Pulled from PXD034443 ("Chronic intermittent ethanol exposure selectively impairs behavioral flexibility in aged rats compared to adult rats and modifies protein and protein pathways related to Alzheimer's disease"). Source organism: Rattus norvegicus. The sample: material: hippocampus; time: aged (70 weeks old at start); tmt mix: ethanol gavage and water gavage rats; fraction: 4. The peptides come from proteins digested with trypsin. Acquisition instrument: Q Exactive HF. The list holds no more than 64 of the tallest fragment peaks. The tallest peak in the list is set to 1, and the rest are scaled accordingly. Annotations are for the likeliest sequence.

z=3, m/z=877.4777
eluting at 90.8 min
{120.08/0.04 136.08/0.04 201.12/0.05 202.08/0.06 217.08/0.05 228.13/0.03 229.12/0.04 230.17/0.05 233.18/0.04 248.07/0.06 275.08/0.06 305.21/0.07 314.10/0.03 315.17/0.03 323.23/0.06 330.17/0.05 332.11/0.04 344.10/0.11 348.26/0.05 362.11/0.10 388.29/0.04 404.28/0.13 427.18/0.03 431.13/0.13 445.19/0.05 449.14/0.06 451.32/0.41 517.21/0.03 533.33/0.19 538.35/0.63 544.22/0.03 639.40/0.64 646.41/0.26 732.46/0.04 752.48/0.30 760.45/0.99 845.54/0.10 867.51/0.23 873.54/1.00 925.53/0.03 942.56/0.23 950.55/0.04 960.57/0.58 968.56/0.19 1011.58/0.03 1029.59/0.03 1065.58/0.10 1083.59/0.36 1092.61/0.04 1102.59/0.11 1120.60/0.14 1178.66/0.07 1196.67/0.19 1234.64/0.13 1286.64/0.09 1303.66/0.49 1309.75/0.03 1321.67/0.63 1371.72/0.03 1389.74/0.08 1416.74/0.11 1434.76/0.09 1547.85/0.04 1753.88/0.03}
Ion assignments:
451.32,y1
538.35,y2
639.40,y3
752.48,y4
867.51,y5
968.56,y6
1083.59,y7
1196.67,y8
1309.75,y9
404.28,b1
533.33,b2
646.41,b3
760.45,b4
873.54,b5
960.57,b6
1120.60,b7
1234.64,b8
1321.67,b9
1434.76,b10
1547.85,b11
950.55,y6-H2O
1065.58,y7-H2O
1178.66,y8-H2O
942.56,b6-H2O
1102.59,b7-H2O
1303.66,b9-H2O
1416.74,b10-H2O
732.46,a4
845.54,a5
1092.61,a7
201.12,int. IS
202.08,int. NS
217.08,int. DT
228.13,int. LN
229.12,int. LD
248.07,int. SC(cam)
275.08,int. C(cam)N
314.10,int. DTD-H2O
315.17,int. NIS
330.17,int. LDT
332.11,int. DTD
344.10,int. SC(cam)N-H2O
362.11,int. SC(cam)N
445.19,int. LDTD
449.14,int. SC(cam)NS
305.21,cleaved tag
Match: (tmtpro)-VELNISC(cam)NSLLDTDLTSK(tmtpro) - 99%
Modified residues: a TMTpro tag on the N-terminus, carbamidomethylation on C7 and a TMTpro tag on K18
Formula: C100[13C]14H194N24[15N]4O39S
Monoisotopic mass: 2629.4130 Da
Bonds covered: 17 of 17
Neutral mass: 2629.411 Da